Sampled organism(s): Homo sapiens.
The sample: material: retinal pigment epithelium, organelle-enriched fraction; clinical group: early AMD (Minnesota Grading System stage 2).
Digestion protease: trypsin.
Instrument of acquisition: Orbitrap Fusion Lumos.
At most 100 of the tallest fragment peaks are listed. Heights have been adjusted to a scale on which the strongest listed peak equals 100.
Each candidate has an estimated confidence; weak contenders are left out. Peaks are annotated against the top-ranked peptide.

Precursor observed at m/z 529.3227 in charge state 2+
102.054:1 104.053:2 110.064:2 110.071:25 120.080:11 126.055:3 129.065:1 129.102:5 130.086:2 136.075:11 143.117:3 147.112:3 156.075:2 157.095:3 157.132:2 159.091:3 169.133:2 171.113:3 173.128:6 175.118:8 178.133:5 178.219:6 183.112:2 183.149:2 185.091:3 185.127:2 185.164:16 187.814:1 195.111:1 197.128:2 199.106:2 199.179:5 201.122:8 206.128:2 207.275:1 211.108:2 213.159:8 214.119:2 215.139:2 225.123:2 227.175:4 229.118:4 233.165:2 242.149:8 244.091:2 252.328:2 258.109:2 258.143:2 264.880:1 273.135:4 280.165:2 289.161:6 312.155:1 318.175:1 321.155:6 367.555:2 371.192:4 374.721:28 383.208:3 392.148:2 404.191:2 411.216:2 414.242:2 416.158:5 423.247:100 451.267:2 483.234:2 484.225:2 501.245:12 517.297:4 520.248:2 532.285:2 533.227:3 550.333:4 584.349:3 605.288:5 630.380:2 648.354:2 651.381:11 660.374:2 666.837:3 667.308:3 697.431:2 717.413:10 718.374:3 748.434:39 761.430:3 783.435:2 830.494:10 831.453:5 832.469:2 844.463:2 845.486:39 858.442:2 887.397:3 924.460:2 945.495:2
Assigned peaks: 175.118 is y1 +R, 451.267 is y3 +YL, 550.333 is y4 +V, 651.381 is y5 +T, 748.434 is y6 +P, 374.721 is y6^2+, 845.486 is y7 +P, 423.247 is y7^2+, 213.159 is b2 +VL, 414.242 is y7-H2O^2+, 185.164 is a2, 171.113 is internal-PT-CO, 173.128 is internal-TV-CO, 183.112 is internal-TV-H2O, 195.111 is internal-PP, 199.106 is internal-PT, 201.122 is internal-TV, 136.075 is imm(Y)
Candidate sequences:
1) VLPPTVYLR [0.99]
Modifications: none | Error: -2.2 ppm | Intensity explained: 52% | Taxon: Homo sapiens | Order not fixed by the main ion series: V1-L2, Y7-L8